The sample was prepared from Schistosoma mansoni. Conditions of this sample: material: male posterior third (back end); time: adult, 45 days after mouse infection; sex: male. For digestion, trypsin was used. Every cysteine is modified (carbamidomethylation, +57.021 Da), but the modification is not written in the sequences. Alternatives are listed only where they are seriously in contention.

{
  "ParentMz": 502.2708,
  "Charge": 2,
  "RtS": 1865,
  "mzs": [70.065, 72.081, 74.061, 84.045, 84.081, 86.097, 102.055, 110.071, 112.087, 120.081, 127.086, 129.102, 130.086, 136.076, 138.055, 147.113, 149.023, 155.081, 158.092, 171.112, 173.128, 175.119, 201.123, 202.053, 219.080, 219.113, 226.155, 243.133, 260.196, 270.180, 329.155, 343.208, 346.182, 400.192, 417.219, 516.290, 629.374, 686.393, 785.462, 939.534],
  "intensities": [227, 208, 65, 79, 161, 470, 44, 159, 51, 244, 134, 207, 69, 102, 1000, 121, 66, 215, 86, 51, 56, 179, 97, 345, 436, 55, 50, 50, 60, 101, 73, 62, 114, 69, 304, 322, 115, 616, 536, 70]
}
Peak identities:
mz,ion
175.119,y1+ +R
346.182,y4+ +GGG
417.219,y5+ +A
516.290,y6+ +V
629.374,y7+ +L
686.393,y8+ +G
785.462,y9+ +V
219.080,b2+ +AM[+15.9949]
158.092,y1-NH3+
329.155,y4-NH3+
400.192,y5-NH3+
155.081,b2-CH4SO+
171.112,internal-GL
270.180,internal-VGL
72.081,V immonium
86.097,L/I immonium
112.087,R-NH3 immonium
Proposed sequence: AM[+15.9949]VGLVAGGGR
P(correct): 99%
Mods: oxidation on M2
Elemental formula: C41H74N14O13S
Monoisotopic mass: 1002.5280 Da
Precursor error: -1.0 ppm
Matched intensity: 53%
Backbone bonds with an ion: 7 of 10
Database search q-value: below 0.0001
Protein match: Large ribosomal subunit protein uL2 (G4LY29)
Position in protein: 164-174